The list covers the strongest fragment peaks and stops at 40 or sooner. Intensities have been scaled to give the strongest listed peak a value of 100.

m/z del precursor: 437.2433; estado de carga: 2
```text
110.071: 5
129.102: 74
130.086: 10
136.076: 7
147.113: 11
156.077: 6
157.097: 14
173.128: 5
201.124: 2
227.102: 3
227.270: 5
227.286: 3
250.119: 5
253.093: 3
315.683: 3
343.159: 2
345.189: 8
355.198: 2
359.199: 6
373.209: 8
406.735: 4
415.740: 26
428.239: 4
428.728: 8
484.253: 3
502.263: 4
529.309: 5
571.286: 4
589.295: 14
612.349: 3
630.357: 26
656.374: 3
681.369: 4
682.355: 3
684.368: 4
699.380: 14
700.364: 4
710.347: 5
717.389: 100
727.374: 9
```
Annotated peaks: 147.113: y1+ +K | 373.209: y3+ +PE | 529.309: y4+ +R | 630.357: y5+ +T | 315.683: y5++ | 717.389: y6+ +S | 359.199: y6++ | 157.097: b1+ +[Carbamyl]-L | 727.374: b6+ | 130.086: y1-NH3+ | 355.198: y3-H2O+ | 612.349: y5-H2O+ | 699.380: y6-H2O+ | 700.364: y6-NH3+ | 484.253: b4-NH3+ | 710.347: b6-NH3+ | 129.102: a1+ | 428.239: precursor-H2O++ | 428.728: precursor-NH3++ | 227.102: internal PE | 345.189: internal STR
Top candidate: [Carbamyl]-LSTRPEK
Posterior probability: 85%
Competing matches: n/a
Molecular formula: C36H64N12O13 | Precursor error: +0.5 ppm | Matched intensity: 75% | Measured neutral mass: 872.472 Da

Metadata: The protein sample was treated with trypsin for digestion. The experiment used HCD for fragmentation.